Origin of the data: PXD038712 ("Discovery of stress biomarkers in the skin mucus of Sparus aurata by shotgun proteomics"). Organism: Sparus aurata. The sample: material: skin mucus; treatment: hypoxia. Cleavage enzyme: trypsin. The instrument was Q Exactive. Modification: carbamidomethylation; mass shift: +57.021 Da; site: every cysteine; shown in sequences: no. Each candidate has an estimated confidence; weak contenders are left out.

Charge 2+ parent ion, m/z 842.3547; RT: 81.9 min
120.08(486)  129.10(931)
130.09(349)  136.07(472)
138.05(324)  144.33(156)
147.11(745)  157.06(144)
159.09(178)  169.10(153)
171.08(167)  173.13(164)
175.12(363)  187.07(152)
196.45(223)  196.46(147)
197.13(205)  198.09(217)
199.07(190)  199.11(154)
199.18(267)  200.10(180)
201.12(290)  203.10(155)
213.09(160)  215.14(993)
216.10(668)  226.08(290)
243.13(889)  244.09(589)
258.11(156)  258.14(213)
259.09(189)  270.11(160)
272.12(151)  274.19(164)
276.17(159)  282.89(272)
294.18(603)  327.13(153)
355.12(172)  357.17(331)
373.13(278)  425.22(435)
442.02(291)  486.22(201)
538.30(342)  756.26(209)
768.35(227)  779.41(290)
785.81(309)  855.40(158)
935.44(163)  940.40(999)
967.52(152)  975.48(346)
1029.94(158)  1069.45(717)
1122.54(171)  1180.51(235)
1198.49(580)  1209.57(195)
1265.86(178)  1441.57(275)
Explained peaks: 147.11 [y1 +K], 294.18 [y2 +F], 425.22 [y3 +M], 538.30 [y4 +L], 768.35 [y6 +DD], 940.40 [y8 +GD], 1069.45 [y9 +E], 1198.49 [y10 +E], 1441.57 [y12 +NE], 785.81 [y13 2+ +E], 243.13 [b2 +LE], 357.17 [b3 +N], 486.22 [b4 +E], 129.10 [y1-H2O], 130.09 [y1-NH3], 276.17 [y2-H2O], 215.14 [a2], 187.07 [int EG], 216.10 [int EN-CO], 226.08 [int EN-H2O], 244.09 [int EN], 259.09 [int EE], 355.12 [int ENE-H2O], 373.13 [int ENE], 120.08 [immonium F]
Peptide: LENEEEGDDDLMFK
Confidence: 0.99
PTMs: none
Elemental formula: C70H106N16O30S
Calculated monoisotopic mass: 1682.6981 Da
Cleavages seen: 11 of 13
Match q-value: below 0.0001
Residues whose order the peaks leave open: G7-D8